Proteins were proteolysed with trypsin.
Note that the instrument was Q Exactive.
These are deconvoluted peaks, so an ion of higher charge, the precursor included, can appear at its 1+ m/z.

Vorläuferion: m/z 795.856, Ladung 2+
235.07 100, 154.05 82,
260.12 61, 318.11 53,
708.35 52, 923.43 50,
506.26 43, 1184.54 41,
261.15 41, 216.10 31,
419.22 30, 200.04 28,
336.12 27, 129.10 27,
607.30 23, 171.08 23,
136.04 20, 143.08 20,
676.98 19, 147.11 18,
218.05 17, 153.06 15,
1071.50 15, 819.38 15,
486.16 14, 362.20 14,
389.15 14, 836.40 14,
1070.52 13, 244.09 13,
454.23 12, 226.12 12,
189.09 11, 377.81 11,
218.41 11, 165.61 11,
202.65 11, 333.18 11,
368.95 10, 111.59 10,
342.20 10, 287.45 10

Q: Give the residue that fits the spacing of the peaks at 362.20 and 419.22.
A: Delta = 57.02; match: glycine (G) (residue mass 57.02).

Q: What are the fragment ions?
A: 147.11 y1 | 261.15 y3 | 362.20 y4 | 419.22 y5 | 506.26 y6 | 607.30 y7 | 708.35 y8 | 836.40 y9 | 923.43 y10 | 1070.52 y11 | 1184.54 y12 | 235.07 b2 | 336.12 b3 | 129.10 y1-H2O | 819.38 y9-NH3 | 171.08 b2-CH4SO | 318.11 b3-H2O | 389.15 b4-H2O | 189.09 TS internal | 216.10 SQ internal

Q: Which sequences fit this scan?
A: SM(ox)TANFSQTTSGTGGK
P(correct): 0.99
Also possible: none found

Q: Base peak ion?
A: The m/z 235.07 peak is b2, meaning the first 2 residues (SM), charge 1+.

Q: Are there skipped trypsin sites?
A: No, none.

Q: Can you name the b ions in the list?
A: b2 and b3.

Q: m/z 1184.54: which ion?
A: The ion y12 accounts for m/z 1184.54: the last 12 residues (NFSQTTSGTGGK), charge 1+.